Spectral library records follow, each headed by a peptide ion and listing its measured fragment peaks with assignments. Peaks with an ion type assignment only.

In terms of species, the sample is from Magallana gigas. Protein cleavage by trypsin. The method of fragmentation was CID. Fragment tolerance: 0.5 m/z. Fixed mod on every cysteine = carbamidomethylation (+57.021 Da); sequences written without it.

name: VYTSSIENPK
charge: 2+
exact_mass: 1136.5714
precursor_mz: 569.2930
mz: [235.18,263.20,358.28,487.29,560.05,600.34,669.46,774.47,875.48]
intensity: [5.00,3.21,2.99,4.26,100.00,3.63,3.07,4.71,16.28]
label: ["a2","b2","y3","y4","prec-H2O 2+","y5","y6-H2O","y7","y8"]
Match confidence: very strong

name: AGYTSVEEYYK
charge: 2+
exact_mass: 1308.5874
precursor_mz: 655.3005
mz: [310.23,375.23,393.18,462.22,473.21,480.23,561.19,562.27,579.27,591.37,602.20,603.33,619.77,646.38,690.27,708.22,709.23,731.29,732.31,819.42,830.37,831.36,837.38,838.32,899.40,917.33,918.35,982.42,983.48,1018.39,1019.39,1145.45,1164.44]
intensity: [5.79,4.49,6.70,6.25,6.04,4.19,13.39,3.60,9.28,21.08,10.69,3.94,3.30,100.00,3.74,3.41,1.80,34.64,10.62,2.08,21.92,8.47,3.49,1.85,2.00,29.08,13.89,3.16,1.65,23.82,10.63,2.25,3.47]
label: ["y2","b4-H2O","b4","b5-H2O","y3","b5","b6-H2O","b6-H2O isotope","b6","y9 2+","y4","y4 isotope","y10 2+","prec-H2O 2+","b7-H2O","b7","b7 isotope","y5","y5 isotope","b8-H2O","y6","y6 isotope","b8","b8 isotope","y7-H2O","y7","y7 isotope","b9-H2O","b9-H2O isotope","y8","y8 isotope","b10-H2O","y9-NH3"]
Match confidence: very strong